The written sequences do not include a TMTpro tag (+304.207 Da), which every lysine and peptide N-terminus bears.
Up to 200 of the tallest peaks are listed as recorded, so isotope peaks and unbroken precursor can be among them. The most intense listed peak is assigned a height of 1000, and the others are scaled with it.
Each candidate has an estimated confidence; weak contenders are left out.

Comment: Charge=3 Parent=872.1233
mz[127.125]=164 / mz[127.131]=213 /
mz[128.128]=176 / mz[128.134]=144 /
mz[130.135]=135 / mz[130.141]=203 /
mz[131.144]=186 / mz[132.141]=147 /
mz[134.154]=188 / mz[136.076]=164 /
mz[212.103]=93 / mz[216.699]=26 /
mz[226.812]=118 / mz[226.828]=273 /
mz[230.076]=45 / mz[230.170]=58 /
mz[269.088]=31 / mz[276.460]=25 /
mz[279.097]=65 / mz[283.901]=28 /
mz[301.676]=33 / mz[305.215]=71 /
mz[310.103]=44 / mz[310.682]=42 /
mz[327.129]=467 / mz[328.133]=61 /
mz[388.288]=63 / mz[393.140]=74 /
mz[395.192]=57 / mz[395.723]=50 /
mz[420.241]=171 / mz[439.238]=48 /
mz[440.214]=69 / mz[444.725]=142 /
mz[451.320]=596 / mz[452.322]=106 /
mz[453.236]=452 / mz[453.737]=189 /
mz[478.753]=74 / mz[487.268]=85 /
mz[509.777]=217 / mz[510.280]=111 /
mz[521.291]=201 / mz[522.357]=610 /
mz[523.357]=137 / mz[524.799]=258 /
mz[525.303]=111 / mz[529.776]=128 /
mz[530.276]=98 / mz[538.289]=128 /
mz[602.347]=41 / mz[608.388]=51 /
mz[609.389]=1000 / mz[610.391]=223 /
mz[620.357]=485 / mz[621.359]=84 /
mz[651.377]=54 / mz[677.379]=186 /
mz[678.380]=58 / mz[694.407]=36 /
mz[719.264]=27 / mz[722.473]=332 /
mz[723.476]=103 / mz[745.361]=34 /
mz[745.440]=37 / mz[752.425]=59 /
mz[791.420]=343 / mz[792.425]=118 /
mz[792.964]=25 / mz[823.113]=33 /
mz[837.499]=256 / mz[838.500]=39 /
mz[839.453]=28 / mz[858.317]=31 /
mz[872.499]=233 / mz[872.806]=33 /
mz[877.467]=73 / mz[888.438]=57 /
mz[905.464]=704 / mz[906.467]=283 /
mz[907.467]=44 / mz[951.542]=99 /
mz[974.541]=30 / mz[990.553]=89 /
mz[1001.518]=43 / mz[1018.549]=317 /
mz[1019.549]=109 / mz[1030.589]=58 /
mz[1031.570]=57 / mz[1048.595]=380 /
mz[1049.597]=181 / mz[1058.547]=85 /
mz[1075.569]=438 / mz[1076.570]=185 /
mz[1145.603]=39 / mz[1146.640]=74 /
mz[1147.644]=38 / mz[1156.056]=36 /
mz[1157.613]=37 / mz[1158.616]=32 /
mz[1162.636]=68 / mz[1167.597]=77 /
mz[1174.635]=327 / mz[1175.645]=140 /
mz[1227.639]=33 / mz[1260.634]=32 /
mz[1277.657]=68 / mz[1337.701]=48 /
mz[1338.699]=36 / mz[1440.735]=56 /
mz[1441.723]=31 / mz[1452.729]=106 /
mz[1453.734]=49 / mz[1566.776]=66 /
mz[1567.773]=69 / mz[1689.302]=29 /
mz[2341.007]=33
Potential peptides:
- DTVGNNIGVYDNPNDLSAK	99%
Modified residues: only the fixed ones; Monoisotopic mass: 2613.3532 Da; Precursor mass error: -1.9 ppm; Explained intensity: 78%; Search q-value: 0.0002; Neutral mass: 2613.348 Da
Peak labels: 609.389 y3, 905.464 b6, 522.357 y2, 451.320 y1, 620.357 b3, 327.129 internal-DNP, 1075.569 b8, 1048.595 y7, 791.420 b5, 722.473 y4, 1174.635 b9, 1018.549 b7, 906.467 b6+i, 524.799 y7^2, 837.499 y5, 610.391 y3+i, 127.131 tag reporter, 130.141 tag reporter, 521.291 b2, 134.154 tag reporter, 131.144 tag reporter, 677.379 b4, 1076.570 b8+i, 1049.597 y7+i, 128.128 tag reporter, 420.241 b1, 127.125 tag reporter, 136.076 imm. Y, 132.141 tag reporter, 128.134 tag reporter, 1175.645 b9+i, 523.357 y2+i, 130.135 tag reporter, 792.425 b5+i, 525.303 y7^2+i, 1019.549 b7+i, 1452.729 b11, 452.322 y1+i, 723.476 y4+i, 951.542 y6, 212.103 internal-NP, 990.553 a7, 1058.547 b8-NH3, 621.359 b3+i, 393.140 internal-YDN, 1146.640 a9, 877.467 a6, 305.215 whole tag, 1567.773 b12+i, 440.214 internal-PNDL, 1277.657 y9, 1162.636 y8, 1566.776 b12, 279.097 internal-YD, 328.133 internal-DNP+i, 1030.589 y7-H2O, 678.380 b4+i, 888.438 b6-NH3, 1031.570 y7-NH3, 1440.735 y10, 1453.734 b11+i, 1337.701 b10, 230.076 internal-DN, 907.467 b6+2i, 1001.518 b7-NH3, 602.347 b3-H2O, 838.500 y5+i, 1145.603 y8-NH3, 1147.644 a9+i, 1157.613 b9-NH3, 1338.699 b10+i, 1158.616 b9-NH3+i, 1260.634 y9-NH3

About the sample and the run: The proteins had been digested by trypsin. Mass spectrometer used: Orbitrap Fusion Lumos.